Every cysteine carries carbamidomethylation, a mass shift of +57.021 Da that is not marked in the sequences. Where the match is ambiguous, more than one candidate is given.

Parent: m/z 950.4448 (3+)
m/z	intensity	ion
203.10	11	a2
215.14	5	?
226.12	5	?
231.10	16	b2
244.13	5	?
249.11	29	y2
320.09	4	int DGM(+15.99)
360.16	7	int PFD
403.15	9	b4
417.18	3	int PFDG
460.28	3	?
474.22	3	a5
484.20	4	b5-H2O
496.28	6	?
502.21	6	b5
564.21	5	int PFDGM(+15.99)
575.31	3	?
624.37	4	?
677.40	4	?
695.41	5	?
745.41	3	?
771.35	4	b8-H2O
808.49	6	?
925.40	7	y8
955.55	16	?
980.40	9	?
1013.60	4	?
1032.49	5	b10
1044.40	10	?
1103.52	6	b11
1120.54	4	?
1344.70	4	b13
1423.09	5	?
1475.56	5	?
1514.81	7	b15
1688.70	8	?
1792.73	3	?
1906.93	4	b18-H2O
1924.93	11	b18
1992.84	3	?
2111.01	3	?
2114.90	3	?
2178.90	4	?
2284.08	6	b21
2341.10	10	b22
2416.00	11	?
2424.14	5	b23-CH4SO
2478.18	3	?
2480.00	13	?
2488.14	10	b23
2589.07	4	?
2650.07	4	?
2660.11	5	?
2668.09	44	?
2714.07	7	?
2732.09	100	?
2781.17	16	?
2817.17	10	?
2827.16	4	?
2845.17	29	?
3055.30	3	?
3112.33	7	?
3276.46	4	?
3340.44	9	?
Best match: TEGDVTSVKDAKIAVYSCPFDGM(+15.99)ITE
Confidence in the match: 90%
Precursor mass error: -0.7 ppm
Matched intensity: 31%
Bond coverage: 12 of 25
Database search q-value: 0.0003
From protein: T-complex protein 1 subunit theta (CCT8, P50990)
Location: 227-252
Protein's organism: Homo sapiens
Neutral mass: 2848.313 Da
Order taken from the database: T1-E2, G3-D4, T6-D10, K12-I13, A14-V15, Y16-C18, P19-D21, T25-E26

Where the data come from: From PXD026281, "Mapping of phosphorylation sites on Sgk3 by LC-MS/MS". The origin of the sample is Homo sapiens. Protease for the digest: Glu-C. Spectrometer: Q Exactive. Charge deconvolution was applied to those fragments whose charge was readable.